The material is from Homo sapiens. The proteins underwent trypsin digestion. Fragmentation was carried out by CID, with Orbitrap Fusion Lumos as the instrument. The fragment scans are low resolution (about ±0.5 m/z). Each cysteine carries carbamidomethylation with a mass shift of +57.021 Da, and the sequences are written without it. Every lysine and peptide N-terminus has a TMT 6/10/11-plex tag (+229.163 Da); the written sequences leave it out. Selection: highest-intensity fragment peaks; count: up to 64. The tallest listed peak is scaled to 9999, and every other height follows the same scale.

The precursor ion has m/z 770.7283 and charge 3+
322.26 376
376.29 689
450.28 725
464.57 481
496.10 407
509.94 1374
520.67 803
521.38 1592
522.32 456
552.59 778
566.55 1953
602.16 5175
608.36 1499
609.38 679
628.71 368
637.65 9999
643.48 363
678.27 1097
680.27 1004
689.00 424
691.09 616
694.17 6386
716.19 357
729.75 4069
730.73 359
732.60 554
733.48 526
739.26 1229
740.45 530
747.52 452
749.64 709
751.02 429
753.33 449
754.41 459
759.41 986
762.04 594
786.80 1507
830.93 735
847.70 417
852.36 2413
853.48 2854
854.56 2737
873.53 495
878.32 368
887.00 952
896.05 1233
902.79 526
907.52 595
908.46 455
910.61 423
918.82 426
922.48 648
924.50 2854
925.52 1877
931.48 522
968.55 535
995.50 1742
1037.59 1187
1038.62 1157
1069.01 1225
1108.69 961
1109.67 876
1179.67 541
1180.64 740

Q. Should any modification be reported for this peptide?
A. None.

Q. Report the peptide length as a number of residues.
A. Residues: 18.

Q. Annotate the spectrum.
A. y2 = 322.26, y3 = 450.28, y4 = 521.38, y5 = 608.36, y7 = 853.48, y8 = 924.50, y9 = 1037.59, y10 = 1108.69, y11 = 1179.67, b3 = 643.48, b6++ = 509.94, b7++ = 566.55, b8++ = 602.16, b9++ = 637.65, b10++ = 694.17, b11++ = 729.75, b12++ = 786.80, b13++ = 852.36, b17++ = 1069.01, y8-NH3 = 907.52, y4 isotope = 522.32, y5 isotope = 609.38, y8 isotope = 925.52

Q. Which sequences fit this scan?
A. YLHTNCLAALANMSAQFR, probability 99%

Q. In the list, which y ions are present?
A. y2, y3, y4, y5, y7, y8, y9, y10 and y11.

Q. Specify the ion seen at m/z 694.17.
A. m/z 694.17, ion b10++, the first 10 residues (YLHTNCLAAL), charge 2+.

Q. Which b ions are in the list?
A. b3, b6, b7, b8, b9, b10, b11, b12, b13 and b17.